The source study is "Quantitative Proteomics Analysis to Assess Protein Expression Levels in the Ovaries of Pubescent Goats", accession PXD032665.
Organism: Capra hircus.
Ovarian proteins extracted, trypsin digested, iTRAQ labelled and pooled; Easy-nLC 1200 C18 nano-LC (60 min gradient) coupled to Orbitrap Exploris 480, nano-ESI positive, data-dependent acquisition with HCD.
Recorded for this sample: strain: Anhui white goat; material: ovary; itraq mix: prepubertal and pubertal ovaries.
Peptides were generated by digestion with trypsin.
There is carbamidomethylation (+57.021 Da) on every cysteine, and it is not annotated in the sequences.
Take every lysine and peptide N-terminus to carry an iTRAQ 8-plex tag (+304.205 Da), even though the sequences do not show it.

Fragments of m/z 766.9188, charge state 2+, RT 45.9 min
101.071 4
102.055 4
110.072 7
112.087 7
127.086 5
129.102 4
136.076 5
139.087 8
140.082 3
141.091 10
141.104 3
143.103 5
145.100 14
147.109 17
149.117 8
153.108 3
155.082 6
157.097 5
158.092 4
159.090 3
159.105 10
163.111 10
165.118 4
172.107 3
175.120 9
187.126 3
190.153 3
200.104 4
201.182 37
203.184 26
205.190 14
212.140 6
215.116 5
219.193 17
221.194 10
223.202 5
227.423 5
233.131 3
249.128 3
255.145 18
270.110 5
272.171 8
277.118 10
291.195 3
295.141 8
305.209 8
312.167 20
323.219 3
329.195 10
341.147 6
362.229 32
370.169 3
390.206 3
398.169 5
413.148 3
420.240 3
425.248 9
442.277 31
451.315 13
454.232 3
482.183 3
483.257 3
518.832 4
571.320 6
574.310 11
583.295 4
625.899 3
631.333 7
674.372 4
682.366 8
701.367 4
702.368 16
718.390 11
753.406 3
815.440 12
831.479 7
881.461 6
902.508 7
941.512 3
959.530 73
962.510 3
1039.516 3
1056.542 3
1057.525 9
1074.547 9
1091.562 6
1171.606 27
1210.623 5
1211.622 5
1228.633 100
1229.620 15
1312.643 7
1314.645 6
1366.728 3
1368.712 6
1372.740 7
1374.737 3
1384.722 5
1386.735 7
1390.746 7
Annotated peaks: y1 = 175.12 | y2 = 272.17 | y3 = 329.20 | y4 = 442.28 | y5 = 571.32 | y6 = 718.39 | y7 = 831.48 | y8 = 902.51 | y9 = 959.53 | y10 = 1074.55 | y11 = 1171.61 | b1 = 362.23 | b3 = 574.31 | b4 = 631.33 | b5 = 702.37 | b6 = 815.44 | b7 = 962.51 | b8 = 1091.56 | y1-NH3 = 158.09 | y2-NH3 = 255.15 | y3-NH3 = 312.17 | y4-NH3 = 425.25 | y6-NH3 = 701.37 | y9-H2O = 941.51 | y10-H2O = 1056.54 | y10-NH3 = 1057.53 | a5 = 674.37 | PDG internal = 270.11 | PDGA internal = 341.15 | PDGAI internal = 454.23 | Imm-E = 102.06 | Imm-R-NH3 = 112.09 | cleaved tag = 305.21
Putative peptide: GPDGAIFELGPR [very high, 99%]
Molecular formula: C62[13C]7H109N18[15N]O20
Mass error: -4.6 ppm
Explained intensity: 42%
Bond coverage: 11 of 11
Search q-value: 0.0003
Observed mass: 1531.823 Da
Order taken from the database: none